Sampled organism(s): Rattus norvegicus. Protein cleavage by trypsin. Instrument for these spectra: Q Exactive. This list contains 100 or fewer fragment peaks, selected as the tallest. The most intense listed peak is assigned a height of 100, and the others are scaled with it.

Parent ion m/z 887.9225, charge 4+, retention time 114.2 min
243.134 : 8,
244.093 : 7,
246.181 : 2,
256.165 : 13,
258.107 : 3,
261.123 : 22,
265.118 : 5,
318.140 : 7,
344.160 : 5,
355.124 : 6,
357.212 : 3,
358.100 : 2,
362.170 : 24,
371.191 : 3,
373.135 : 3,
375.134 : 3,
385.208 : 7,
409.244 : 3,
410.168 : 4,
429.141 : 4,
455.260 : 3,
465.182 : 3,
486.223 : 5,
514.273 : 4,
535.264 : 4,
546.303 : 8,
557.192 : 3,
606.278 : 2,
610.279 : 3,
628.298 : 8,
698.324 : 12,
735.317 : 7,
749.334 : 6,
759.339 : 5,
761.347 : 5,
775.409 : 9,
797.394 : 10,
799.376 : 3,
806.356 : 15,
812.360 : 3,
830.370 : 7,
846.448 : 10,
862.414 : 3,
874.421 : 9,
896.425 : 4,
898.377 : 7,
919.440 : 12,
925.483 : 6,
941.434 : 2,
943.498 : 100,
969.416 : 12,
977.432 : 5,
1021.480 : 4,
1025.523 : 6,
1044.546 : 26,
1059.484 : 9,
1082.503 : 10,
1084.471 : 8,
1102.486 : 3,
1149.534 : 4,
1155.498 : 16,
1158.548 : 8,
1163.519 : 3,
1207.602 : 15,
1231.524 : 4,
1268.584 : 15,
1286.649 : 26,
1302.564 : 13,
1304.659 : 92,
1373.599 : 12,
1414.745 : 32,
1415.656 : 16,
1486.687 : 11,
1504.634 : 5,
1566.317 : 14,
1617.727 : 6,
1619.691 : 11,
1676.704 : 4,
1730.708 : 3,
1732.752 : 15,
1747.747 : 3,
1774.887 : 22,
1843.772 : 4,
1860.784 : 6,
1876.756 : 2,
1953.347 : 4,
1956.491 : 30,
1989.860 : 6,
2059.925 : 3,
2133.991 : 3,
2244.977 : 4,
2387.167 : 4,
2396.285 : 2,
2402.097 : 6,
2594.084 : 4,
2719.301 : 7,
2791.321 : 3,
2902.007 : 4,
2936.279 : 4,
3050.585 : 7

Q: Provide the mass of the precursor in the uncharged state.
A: With 1.00728 as the proton mass, (m/z − 1.00728) × 4 = 3547.661 Da.

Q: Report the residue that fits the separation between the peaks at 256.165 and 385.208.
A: They sit 129.043 apart, and that matches glutamate (E) (residue mass 129.043).

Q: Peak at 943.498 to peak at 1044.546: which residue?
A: The residue matching the gap of 101.048 is threonine (T), residue mass 101.048.

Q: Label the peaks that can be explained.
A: y2 +VK (246.181); y3 +Y (409.244); y4 +H (546.303); y6 +TQ (775.409); y7 +A (846.448); y8 +P (943.498); y9 +T (1044.546); y10 +Y (1207.602); y11 +P (1304.659); y22 (2719.301); b3 +AAL (256.165); b4 +E (385.208); b6 +QD (628.298); b7 +M (759.339); b8 +A (830.370); b9 +F (977.432); b10 +W (1163.519); b14 (1617.727); y8-H2O (925.483); b6-H2O (610.279); b8-H2O (812.360); a4 (357.212); int PYT-H2O (344.160); int EQD-H2O (355.124); int PYT (362.170); int LEQ (371.191); int EQD (373.135); int QDM (375.134); int DMAF (465.182); int PATQH (535.264); int PATQHY (698.324); int PHWQEA (749.334)

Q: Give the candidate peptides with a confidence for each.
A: AALEQDMAFWYGPHWQEAIPYTPATQHYVK
Conf.: 99%

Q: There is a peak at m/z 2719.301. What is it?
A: The ion observed at m/z 2719.301 is y22. It represents the last 22 residues (FWYGPHWQEAIPYTPATQHYVK), charge 1+.

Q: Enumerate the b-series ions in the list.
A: b3, b4, b6, b7, b8, b9, b10 and b14.

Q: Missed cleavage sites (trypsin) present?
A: The peptide contains none.

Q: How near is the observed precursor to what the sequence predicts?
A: m/z (calc) = 887.9238; error = -1.4 ppm.